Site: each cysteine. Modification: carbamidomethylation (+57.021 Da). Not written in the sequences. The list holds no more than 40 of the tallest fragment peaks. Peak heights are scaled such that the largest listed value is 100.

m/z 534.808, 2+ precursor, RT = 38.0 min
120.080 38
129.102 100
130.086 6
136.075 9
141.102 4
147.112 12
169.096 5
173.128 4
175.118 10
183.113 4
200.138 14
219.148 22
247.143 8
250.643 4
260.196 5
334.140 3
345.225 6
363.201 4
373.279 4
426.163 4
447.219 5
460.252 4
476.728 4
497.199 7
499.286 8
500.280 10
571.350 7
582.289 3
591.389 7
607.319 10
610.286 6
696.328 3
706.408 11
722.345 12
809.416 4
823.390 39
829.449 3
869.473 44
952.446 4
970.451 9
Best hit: AKYDFALLK
Estimated confidence: 99%
Chemical formula: C52H81N11O13
Monoisotopic mass: 1067.6015 Da
Measured neutral mass: 1067.601 Da
Order not fixed by the main ion series: F5-A6
Interpreted peaks:
120.080  Imm-F
129.102  y1-H2O
130.086  y1-NH3
136.075  Imm-Y
147.112  y1
183.113  b2-NH3
200.138  b2
260.196  y2
334.140  internal DFA
363.201  b3
373.279  y3
426.163  internal YDF
447.219  internal DFAL
497.199  internal YDFA
499.286  y8++
591.389  y5
696.328  b6
706.408  y6
809.416  b7
869.473  y7

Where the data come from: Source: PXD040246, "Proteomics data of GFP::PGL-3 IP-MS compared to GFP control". Organism of origin: Caenorhabditis elegans. Recorded for this sample: material: embryos; treatment: heat stress (26 °C); extract: GFP-Trap immunoprecipitation. Protein cleavage by trypsin. Recorded with HCD fragmentation (instrument: Orbitrap Exploris 480).